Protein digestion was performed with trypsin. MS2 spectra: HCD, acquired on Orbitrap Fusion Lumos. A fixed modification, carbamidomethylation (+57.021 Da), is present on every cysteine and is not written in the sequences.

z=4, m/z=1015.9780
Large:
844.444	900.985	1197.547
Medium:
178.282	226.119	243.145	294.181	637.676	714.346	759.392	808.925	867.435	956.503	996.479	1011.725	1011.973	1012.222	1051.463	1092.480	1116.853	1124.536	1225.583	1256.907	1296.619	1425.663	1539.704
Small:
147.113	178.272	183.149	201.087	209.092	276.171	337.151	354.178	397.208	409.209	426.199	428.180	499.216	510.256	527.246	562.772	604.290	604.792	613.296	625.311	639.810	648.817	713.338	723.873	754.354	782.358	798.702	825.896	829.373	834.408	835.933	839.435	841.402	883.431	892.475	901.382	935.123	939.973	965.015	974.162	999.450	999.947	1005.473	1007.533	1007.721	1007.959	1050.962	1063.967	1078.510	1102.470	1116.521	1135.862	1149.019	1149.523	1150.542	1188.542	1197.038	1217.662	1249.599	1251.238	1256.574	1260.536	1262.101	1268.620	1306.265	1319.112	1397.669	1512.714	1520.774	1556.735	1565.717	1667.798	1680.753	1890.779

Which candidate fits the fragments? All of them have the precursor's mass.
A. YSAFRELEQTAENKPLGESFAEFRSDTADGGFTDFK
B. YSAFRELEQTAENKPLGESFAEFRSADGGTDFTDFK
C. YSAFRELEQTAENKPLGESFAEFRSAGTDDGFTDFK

Option C.

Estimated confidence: confident
Fragment annotation: 147.113 is y1; 201.087 is AE internal; 243.145 is NK internal; 276.171 is y2-H2O; 294.181 is y2; 397.208 is PLGE internal; 409.209 is y3; 510.256 is y4; 562.772 is b9²⁺; 604.290 is b10-H2O²⁺; 604.792 is b10-H2O²⁺ 13C; 613.296 is b10²⁺; 625.311 is b5; 639.810 is b11-H2O²⁺; 648.817 is b11²⁺; 713.338 is b12²⁺; 714.346 is y6; 754.354 is b6; 782.358 is y14²⁺; 798.702 is y22³⁺; 825.896 is b14-NH3²⁺; 829.373 is y7; 834.408 is b14²⁺; 841.402 is y23³⁺; 867.435 is b7; 996.479 is b8; 999.450 is y18²⁺; 999.947 is y18²⁺ 13C; 1011.725 is p-NH3⁴⁺; 1011.973 is p-NH3⁴⁺ 13C; 1012.222 is p-NH3⁴⁺ 13C2; 1063.967 is y19²⁺; 1092.480 is y20²⁺; 1102.470 is y10; 1116.521 is b30³⁺; 1116.853 is b30³⁺ 13C; 1124.536 is b9; 1149.019 is y21²⁺; 1149.523 is y21²⁺ 13C; 1188.542 is y22-H2O²⁺; 1197.547 is y22²⁺; 1225.583 is b10; 1249.599 is b22²⁺; 1256.574 is b34³⁺; 1256.907 is b34³⁺ 13C; 1260.536 is y12; 1268.620 is a11; 1296.619 is b11; 1397.669 is a12; 1425.663 is b12; 1539.704 is b13; 1667.798 is b14